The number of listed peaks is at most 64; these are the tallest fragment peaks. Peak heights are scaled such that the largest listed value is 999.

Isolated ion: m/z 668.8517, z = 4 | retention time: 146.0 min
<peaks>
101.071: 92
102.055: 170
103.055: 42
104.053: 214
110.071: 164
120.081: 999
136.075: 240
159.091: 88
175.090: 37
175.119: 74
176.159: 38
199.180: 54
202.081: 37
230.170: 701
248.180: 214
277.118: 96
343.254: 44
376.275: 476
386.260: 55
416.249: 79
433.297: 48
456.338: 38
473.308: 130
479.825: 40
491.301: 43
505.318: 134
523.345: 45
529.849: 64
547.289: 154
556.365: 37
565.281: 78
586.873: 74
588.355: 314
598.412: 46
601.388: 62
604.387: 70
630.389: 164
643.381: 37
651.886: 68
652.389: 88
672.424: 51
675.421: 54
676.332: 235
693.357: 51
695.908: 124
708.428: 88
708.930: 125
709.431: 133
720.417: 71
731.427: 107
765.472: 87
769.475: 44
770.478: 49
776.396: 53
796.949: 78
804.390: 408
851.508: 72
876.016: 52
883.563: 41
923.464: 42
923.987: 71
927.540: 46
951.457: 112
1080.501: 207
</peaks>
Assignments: 376.275 [y1]; 491.301 [y2]; 588.355 [y3]; 473.308 [y4++]; 529.849 [y5++]; 586.873 [y6++]; 630.389 [y7++]; 695.908 [y8++]; 731.427 [y9++]; 796.949 [y10++]; 416.249 [b1]; 547.289 [b2]; 676.332 [b3]; 804.390 [b4]; 951.457 [b5]; 1080.501 [b6]; 776.396 [a4]; 923.464 [a5]; 202.081 [int SN]; 277.118 [int FE]; 672.424 [int SNIK[TMT6plex]]; 101.071 [imm(Q)]; 102.055 [imm(E)]; 104.053 [imm(M)]; 120.081 [imm(F)]; 159.091 [imm(W)]; 230.170 [cleaved tag]
Plausible peptides: {"[TMT6plex]-WMEQFEMAMSNIK[TMT6plex]PDK[TMT6plex]": "99%"}
Calculated monoisotopic mass: 2671.3781 Da
Precursor mass error: -0.1 ppm
Bonds covered: 15 of 15
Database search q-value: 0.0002
Protein: Guanine nucleotide exchange factor VAV2 (Vav2, Q60992)
Neutral mass: 2671.378 Da
Residues the ladder does not order: none

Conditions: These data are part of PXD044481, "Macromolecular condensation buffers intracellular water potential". Organism(s): Mus musculus. The sample: material: primary lung fibroblasts; tmt channels: control, hypoosmotic, hyperosmotic, low temperature, high temperature (duplicates) mixed in one run. Enzyme: trypsin. Acquired on Q Exactive with HCD.